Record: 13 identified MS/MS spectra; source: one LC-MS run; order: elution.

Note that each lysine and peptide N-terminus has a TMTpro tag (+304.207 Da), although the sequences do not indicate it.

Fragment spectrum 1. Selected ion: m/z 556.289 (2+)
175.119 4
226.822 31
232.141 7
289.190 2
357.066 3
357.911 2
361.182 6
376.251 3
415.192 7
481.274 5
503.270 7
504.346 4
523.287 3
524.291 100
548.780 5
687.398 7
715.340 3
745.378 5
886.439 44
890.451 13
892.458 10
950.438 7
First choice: AM[Oxidation]VEEGR, good
Neutral mass: 1110.563 Da
Ion assignments: 175.119 y1, 232.141 y2, 361.182 y3, 376.251 b1, 523.287 b2, 524.291 precursor-CH4SO 2+, 687.398 b4-CH4SO

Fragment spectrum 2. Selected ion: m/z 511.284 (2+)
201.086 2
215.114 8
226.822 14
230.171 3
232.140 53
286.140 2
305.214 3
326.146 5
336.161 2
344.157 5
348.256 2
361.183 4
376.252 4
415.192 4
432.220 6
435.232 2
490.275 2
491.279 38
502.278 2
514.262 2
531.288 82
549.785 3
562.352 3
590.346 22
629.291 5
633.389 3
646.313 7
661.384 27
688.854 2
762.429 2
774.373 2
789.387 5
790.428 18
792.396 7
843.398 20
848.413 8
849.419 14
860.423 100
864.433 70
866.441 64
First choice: ADVAEGR, firm
Neutral mass: 1020.553 Da
Ion assignments: 201.086 int AE, 215.114 y2-NH3, 232.140 y2, 286.140 int DVA, 305.214 intact tag, 344.157 y3-NH3, 348.256 a1, 361.183 y3, 376.252 b1, 415.192 y4-NH3, 432.220 y4, 491.279 b2, 502.278 precursor-H2O 2+, 514.262 y5-NH3, 531.288 y5, 562.352 a3, 590.346 b3, 629.291 y6-NH3, 633.389 a4, 646.313 y6, 661.384 b4, 762.429 a5, 790.428 b5

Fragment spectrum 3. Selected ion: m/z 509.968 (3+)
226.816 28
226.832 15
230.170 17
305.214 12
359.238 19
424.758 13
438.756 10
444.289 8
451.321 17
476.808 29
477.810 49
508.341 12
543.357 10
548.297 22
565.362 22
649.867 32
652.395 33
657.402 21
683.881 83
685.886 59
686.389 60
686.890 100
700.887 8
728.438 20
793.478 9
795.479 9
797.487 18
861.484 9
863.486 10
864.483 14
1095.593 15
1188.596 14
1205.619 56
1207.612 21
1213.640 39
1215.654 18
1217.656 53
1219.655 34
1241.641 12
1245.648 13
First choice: RVNAMSGGK, good
Neutral mass: 1526.882 Da
Ion assignments: 305.214 intact tag, 438.756 b5 2+, 451.321 y1, 508.341 y2, 543.357 b2-NH3, 565.362 y3, 652.395 y4, 657.402 b3-NH3, 728.438 b4-NH3

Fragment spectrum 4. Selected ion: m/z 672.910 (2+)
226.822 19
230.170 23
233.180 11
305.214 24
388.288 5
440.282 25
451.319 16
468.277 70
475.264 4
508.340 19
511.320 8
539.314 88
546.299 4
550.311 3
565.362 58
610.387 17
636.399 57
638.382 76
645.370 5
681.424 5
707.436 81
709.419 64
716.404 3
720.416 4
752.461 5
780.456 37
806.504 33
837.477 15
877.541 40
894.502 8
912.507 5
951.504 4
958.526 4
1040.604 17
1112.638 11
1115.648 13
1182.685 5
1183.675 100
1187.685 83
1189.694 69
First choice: YAVAAGGK, firm
Neutral mass: 1343.805 Da
Ion assignments: 305.214 intact tag, 440.282 a1, 451.319 y1, 468.277 b1, 508.340 y2, 511.320 a2, 539.314 b2, 565.362 y3, 610.387 a3, 636.399 y4, 638.382 b3, 681.424 a4, 707.436 y5, 709.419 b4, 752.461 a5, 780.456 b5, 806.504 y6, 837.477 b6, 877.541 y7, 894.502 b7

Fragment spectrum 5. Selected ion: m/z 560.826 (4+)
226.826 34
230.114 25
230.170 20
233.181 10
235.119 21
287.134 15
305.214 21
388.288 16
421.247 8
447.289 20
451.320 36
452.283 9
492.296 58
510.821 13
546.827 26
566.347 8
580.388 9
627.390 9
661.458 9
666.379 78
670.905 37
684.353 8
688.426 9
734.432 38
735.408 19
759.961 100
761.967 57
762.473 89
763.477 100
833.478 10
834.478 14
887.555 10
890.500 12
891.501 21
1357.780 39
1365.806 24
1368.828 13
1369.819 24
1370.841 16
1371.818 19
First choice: FVDPHSSKPADK, firm
Neutral mass: 2239.275 Da
Ion assignments: 305.214 intact tag, 451.320 y1, 452.283 b1, 566.347 y2, 627.390 y6 2+, 666.379 b3, 670.905 y7 2+, 734.432 y4

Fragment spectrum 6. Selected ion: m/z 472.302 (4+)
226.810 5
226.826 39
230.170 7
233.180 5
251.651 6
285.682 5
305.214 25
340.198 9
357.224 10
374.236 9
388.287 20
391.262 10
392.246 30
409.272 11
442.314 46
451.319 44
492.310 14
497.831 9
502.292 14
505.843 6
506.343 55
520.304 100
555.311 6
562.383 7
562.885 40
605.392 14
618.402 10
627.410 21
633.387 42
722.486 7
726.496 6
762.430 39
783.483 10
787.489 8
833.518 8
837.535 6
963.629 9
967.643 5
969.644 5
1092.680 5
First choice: SQIEIQKK, firm
Neutral mass: 1885.179 Da
Ion assignments: 305.214 intact tag, 392.246 b1, 442.314 y2 2+, 451.319 y1, 492.310 a2, 497.831 y3-NH3 2+, 502.292 b2-H2O, 506.343 y3 2+, 520.304 b2, 562.885 y4 2+, 605.392 a3, 618.402 y5-H2O 2+, 627.410 y5 2+, 633.387 b3, 762.430 b4

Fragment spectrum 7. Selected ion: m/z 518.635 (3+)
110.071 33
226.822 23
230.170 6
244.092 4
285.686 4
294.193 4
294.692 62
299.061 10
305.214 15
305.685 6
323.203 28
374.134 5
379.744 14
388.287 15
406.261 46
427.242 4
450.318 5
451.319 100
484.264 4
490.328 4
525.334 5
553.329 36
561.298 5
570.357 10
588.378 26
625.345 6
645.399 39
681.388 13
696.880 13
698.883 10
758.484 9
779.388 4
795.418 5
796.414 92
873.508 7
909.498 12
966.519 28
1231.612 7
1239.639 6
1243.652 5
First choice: TFQDLGHK, firm
Neutral mass: 1552.883 Da
Ion assignments: 110.071 Imm-H, 244.092 int QD, 294.692 y2 2+, 305.214 intact tag, 323.203 y3 2+, 379.744 y4 2+, 406.261 b1, 451.319 y1, 525.334 a2, 553.329 b2, 588.378 y2, 645.399 y3, 681.388 b3, 758.484 y4, 779.388 b4-NH3, 796.414 b4, 873.508 y5, 909.498 b5, 966.519 b6

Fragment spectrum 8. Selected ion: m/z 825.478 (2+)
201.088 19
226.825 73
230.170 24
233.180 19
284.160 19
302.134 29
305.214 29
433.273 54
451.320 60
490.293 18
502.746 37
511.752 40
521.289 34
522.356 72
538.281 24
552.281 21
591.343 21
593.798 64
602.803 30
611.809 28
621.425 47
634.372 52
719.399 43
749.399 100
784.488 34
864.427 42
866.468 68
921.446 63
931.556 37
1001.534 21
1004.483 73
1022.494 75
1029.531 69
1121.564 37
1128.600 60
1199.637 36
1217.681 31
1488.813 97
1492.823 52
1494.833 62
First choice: QGTQFYVAK, firm
Neutral mass: 1648.941 Da
Ion assignments: 305.214 intact tag, 433.273 b1, 451.320 y1, 490.293 b2, 522.356 y2, 591.343 b3, 621.425 y3, 719.399 b4, 784.488 y4, 866.468 b5, 931.556 y5, 1001.534 a6, 1029.531 b6, 1128.600 b7, 1199.637 b8, 1217.681 y8

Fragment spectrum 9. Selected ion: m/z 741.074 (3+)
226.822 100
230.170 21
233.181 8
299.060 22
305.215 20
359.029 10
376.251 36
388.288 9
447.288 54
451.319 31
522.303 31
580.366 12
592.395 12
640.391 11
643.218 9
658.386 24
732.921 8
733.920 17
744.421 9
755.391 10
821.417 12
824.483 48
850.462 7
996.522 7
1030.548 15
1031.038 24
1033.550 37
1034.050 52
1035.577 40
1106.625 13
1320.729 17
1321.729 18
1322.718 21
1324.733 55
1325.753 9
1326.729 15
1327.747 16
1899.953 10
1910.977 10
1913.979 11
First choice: FSTDNKVSPDAIYR, good
Neutral mass: 2220.200 Da
Ion assignments: 305.215 intact tag, 522.303 y4, 733.920 y10 2+, 744.421 b8 2+, 755.391 b4, 821.417 y7, 850.462 b10 2+

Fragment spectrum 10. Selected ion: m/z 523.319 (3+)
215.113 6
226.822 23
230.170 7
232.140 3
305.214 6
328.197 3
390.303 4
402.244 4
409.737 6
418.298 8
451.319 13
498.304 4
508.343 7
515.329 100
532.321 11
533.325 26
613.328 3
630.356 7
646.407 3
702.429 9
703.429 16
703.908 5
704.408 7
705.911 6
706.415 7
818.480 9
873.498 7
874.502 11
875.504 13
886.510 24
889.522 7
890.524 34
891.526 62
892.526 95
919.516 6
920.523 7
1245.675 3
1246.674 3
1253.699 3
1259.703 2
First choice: LREDLWK, good
Neutral mass: 1566.935 Da
Ion assignments: 305.214 intact tag, 390.303 a1, 409.737 b4 2+, 418.298 b1, 451.319 y1

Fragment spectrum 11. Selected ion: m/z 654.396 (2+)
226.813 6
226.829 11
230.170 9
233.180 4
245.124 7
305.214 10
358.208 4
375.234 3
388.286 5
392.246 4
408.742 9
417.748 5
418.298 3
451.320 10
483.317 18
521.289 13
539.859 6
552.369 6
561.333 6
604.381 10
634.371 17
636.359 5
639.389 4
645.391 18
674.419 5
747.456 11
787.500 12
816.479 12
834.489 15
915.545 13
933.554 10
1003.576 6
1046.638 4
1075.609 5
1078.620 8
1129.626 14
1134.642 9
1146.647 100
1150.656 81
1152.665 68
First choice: SEIISVISR, firm
Neutral mass: 1306.777 Da
Ion assignments: 245.124 y2-NH3, 305.214 intact tag, 358.208 y3-NH3, 375.234 y3, 392.246 b1, 521.289 b2, 561.333 y5, 634.371 b3, 645.391 precursor-H2O 2+, 674.419 y6, 747.456 b4, 787.500 y7, 816.479 b5-H2O, 834.489 b5, 915.545 b6-H2O, 933.554 b6, 1046.638 b7

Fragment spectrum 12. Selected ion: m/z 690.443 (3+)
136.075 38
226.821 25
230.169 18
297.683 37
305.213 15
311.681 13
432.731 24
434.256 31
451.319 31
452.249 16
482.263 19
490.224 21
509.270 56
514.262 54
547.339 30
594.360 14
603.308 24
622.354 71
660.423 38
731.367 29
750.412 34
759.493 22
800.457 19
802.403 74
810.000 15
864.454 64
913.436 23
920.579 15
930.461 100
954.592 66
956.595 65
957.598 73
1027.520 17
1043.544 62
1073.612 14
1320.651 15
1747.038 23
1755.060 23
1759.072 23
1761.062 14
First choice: ELIVNEALKK, good
Neutral mass: 2068.307 Da
Ion assignments: 305.213 intact tag, 434.256 b1, 451.319 y1, 547.339 b2, 660.423 b3, 759.493 b4, 810.000 b9 2+, 1073.612 b7
Another precursor seems to contribute: M[Oxidation]GLQNYLQAQIREEG, 3+, precursor 690.69. Ions: 490.224 y4, 509.270 b2, 603.308 y5, 622.354 b3, 731.367 y6, 750.412 b4, 802.403 y7, 864.454 b5, 930.461 y8, 1027.520 b6, 1043.544 y9, 1320.651 y11

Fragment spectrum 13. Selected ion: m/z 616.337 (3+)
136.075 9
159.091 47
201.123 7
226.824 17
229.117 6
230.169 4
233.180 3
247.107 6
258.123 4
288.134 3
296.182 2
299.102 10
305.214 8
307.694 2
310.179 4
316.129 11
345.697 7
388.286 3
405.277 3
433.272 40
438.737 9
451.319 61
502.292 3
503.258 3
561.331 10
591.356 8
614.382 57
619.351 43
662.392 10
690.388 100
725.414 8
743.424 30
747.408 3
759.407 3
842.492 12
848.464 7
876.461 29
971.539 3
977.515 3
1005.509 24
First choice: QWAWEVEYK, firm
Neutral mass: 1845.989 Da
Ion assignments: 136.075 Imm-Y, 159.091 Imm-W, 201.123 int EV-CO, 229.117 int EV, 258.123 int WA, 288.134 int WE-CO, 305.214 intact tag, 307.694 y2 2+, 316.129 int WE, 405.277 a1, 433.272 b1, 451.319 y1, 591.356 a2, 614.382 y2, 619.351 b2, 662.392 a3, 690.388 b3, 725.414 y3-H2O, 743.424 y3, 842.492 y4, 876.461 b4, 971.539 y5, 977.515 a5, 1005.509 b5

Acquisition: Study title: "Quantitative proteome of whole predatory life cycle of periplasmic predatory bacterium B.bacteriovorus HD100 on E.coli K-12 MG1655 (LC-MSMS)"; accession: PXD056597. The sample comes from Bdellovibrio bacteriovorus HD100. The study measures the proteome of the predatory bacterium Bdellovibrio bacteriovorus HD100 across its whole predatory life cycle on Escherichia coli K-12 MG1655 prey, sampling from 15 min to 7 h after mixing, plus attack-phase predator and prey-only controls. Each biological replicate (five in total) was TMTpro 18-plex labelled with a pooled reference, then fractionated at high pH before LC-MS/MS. Protein digestion was performed with trypsin. What were the spectra measured on? Orbitrap Fusion Lumos.